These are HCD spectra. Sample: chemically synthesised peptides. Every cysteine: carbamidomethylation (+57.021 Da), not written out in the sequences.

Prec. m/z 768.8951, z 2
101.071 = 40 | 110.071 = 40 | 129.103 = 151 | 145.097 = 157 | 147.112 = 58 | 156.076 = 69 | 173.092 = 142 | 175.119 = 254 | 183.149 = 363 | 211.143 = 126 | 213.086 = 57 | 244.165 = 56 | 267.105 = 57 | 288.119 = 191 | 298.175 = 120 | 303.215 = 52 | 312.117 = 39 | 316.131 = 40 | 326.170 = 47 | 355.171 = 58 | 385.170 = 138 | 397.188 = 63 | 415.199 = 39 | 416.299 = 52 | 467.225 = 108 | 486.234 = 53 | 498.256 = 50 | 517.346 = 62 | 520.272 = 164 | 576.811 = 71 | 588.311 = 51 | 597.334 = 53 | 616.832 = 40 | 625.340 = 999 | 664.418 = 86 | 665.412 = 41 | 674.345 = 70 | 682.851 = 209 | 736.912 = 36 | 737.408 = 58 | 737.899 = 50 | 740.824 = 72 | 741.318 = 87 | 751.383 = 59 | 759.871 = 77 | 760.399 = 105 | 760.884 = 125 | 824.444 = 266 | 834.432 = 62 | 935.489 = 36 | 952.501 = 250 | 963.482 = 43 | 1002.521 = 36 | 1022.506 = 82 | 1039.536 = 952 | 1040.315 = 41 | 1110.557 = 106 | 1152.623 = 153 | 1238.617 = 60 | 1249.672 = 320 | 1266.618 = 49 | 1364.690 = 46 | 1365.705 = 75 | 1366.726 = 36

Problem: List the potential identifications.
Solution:
#1 TADPISQCFTLKR, very strong

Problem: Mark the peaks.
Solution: 175.119 y1 +R, 303.215 y2 +K, 416.299 y3 +L, 517.346 y4 +T, 664.418 y5 +F, 824.444 y6 +C, 952.501 y7 +Q, 1039.536 y8 +S, 520.272 y8^2, 1152.623 y9 +I, 576.811 y9^2, 1249.672 y10 +P, 625.340 y10^2, 1364.690 y11 +D, 682.851 y11^2, 173.092 b2 +TA, 288.119 b3 +D, 385.170 b4 +P, 498.256 b5 +I, 935.489 y7-17, 1022.506 y8-17, 616.832 y10-17^2, 674.345 y11-17^2, 145.097 a2, 183.149 int(PI-28), 211.143 int(PI), 213.086 int(DP), 298.175 int(PIS), 326.170 int(DPI), 101.071 imm(Q)

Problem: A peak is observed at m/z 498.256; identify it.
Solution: mz=498.256; ion=b5; description=the first 5 residues (TADPI), charge 1+

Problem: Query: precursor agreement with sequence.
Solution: By calculation the m/z is 768.8956, which means an error of -0.6 ppm.

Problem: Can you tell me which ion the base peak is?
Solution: It is y10^2 at m/z 625.340: the last 10 residues (PISQCFTLKR), charge 2+.